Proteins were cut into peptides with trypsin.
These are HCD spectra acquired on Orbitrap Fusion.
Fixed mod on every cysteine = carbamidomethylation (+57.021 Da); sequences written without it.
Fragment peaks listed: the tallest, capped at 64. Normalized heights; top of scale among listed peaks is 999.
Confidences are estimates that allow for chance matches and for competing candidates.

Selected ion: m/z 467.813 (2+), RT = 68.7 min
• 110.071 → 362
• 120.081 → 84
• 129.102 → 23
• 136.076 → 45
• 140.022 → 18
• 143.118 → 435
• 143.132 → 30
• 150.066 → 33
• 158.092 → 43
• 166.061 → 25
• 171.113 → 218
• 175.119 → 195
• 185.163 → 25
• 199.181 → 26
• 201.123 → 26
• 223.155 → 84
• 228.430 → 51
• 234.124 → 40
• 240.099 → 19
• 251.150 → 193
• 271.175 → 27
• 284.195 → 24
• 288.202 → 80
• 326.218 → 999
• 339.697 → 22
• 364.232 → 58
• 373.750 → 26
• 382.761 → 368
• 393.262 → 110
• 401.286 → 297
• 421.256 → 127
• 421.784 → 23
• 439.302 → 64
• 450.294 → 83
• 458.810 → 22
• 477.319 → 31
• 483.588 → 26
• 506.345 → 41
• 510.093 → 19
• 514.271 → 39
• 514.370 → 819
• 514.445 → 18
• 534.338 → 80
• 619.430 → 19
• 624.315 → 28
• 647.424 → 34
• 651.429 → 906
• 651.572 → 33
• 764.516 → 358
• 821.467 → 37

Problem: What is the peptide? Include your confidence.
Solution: {"GLLHLLLR": "99%"}

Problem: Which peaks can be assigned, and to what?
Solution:
175.12	y_1
288.20	y_2
401.29	y_3
514.37	y_4
651.43	y_5
326.22	y_5++
764.52	y_6
382.76	y_6++
439.30	y_7++
171.11	b_2
284.20	b_3
421.26	b_4
534.34	b_5
647.42	b_6
158.09	y_1-NH3
271.18	y_2-NH3
143.12	a_2
393.26	a_4
506.35	a_5
619.43	a_6
458.81	prec-H2O++
223.16	internal LH-CO
251.15	internal LH
364.23	internal LLH
477.32	internal LLHL
110.07	imm(H)

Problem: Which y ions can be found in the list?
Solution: y1, y2, y3, y4, y5, y6 and y7.

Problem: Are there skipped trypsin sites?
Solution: Count: 0.